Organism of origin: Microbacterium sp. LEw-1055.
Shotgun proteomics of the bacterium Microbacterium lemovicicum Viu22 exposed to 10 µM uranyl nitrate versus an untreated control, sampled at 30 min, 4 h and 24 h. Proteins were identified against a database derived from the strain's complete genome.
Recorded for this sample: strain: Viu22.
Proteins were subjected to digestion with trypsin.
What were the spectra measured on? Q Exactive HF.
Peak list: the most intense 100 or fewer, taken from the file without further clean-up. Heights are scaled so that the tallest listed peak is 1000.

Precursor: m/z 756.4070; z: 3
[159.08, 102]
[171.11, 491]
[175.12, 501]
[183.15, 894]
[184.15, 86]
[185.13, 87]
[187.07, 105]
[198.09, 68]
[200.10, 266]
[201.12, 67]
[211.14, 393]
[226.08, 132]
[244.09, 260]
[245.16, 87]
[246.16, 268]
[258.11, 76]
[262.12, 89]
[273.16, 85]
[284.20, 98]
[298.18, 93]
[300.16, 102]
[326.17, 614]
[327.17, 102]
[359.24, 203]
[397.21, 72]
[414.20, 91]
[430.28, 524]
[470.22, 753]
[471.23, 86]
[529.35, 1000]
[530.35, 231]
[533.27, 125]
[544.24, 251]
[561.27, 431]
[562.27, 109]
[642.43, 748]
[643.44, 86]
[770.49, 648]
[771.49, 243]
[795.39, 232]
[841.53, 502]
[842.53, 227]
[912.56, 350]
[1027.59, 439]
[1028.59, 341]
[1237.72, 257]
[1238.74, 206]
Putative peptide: AVENFPISGDPLDAAQIVALAR
Conf.: 0.99
Modifications: none; Monoisotopic mass: 2266.1957 Da; Cleavages seen: 15 of 21; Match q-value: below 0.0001; Neutral mass: 2266.199 Da
Peak identities: 159.08 is DA-CO internal | 171.11 is b2 | 175.12 is y1 | 183.15 is PI-CO internal | 184.15 is PI-CO internal iso1 | 185.13 is AL internal | 187.07 is DA internal | 200.10 is AQ internal | 201.12 is IS internal | 211.14 is PI internal | 226.08 is EN-H2O internal | 244.09 is EN internal | 246.16 is y2 | 258.11 is DAA internal | 262.12 is NF internal | 284.20 is IVA internal | 298.18 is PIS internal | 300.16 is b3 | 326.17 is DPL internal | 327.17 is DPL internal iso1 | 359.24 is y3 | 414.20 is b4 | 430.28 is y4 | 470.22 is PISGD internal | 471.23 is PISGD internal iso1 | 529.35 is y5 | 530.35 is y5 iso1 | 533.27 is a5 | 544.24 is b5-NH3 | 561.27 is b5 | 562.27 is b5 iso1 | 642.43 is y6 | 643.44 is y6 iso1 | 770.49 is y7 | 771.49 is y7 iso1 | 841.53 is y8 | 842.53 is y8 iso1 | 912.56 is y9 | 1027.59 is y10 | 1028.59 is y10 iso1 | 1237.72 is y12